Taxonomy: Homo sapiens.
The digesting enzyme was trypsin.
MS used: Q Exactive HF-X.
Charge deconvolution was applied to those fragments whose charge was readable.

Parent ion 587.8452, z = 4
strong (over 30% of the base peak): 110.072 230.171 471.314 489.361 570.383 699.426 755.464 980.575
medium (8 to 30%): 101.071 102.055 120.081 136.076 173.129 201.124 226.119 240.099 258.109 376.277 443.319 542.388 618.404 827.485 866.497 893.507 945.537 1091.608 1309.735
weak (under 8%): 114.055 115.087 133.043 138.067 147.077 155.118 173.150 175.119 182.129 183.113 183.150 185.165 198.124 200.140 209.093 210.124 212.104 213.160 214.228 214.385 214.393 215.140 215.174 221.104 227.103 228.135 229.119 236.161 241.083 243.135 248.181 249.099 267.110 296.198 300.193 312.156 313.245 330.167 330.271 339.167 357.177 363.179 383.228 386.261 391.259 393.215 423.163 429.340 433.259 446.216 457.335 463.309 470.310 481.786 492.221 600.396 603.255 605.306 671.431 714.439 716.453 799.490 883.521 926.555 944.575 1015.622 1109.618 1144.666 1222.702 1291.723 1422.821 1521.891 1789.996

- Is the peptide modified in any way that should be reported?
  Yes (acetylation on the N-terminus, a TMT 6/10/11-plex tag on K2 and a TMT 6/10/11-plex tag on K16).

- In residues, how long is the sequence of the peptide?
  It has 16 residues.

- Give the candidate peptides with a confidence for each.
  - (+42.01)-AK(+229.16)VEQVLSLEPQHELK(+229.16) 99%

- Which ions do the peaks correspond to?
  376.277 y1
489.361 y2
618.404 y3
755.464 y4
883.521 y5
980.575 y6
1109.618 y7
1222.702 y8
1309.735 y9
1422.821 y10
1521.891 y11
114.055 b1
471.314 b2
236.161 b2 2+
570.383 b3
699.426 b4
827.485 b5
926.555 b6
600.396 y3-H2O
866.497 y5-NH3
433.259 y5-H2O 2+
481.786 y6-H2O 2+
1091.608 y7-H2O
1291.723 y9-H2O
443.319 a2
542.388 a3
671.431 a4
799.490 a5
173.129 int. LS-CO
183.113 int. LS-H2O
185.165 int. VL-CO
198.124 int. PQ-CO
200.140 int. QV-CO
201.124 int. LS
209.093 int. EP-H2O
213.160 int. VL
215.140 int. LE-CO
226.119 int. PQ
227.103 int. EP
228.135 int. QV
229.119 int. VE
240.099 int. EQ-H2O
243.135 int. LE
249.099 int. HE-H2O
258.109 int. EQ
267.110 int. HE
300.193 int. VLS
312.156 int. SLE-H2O
330.167 int. SLE
339.167 int. VEQ-H2O
357.177 int. VEQ
363.179 int. PQH
429.340 int. K(+229.16)V-CO
457.335 int. K(+229.16)V
492.221 int. EPQH
605.306 int. PQHEL
714.439 int. K(+229.16)VEQ
101.071 Q immonium
102.055 E immonium
110.072 H immonium
230.171 intact tag

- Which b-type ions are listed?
  b1, b2, b3, b4, b5 and b6.

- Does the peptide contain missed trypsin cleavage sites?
  The number of missed sites is 1: after K2.

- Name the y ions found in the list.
  y1, y2, y3, y4, y5, y6, y7, y8, y9, y10 and y11.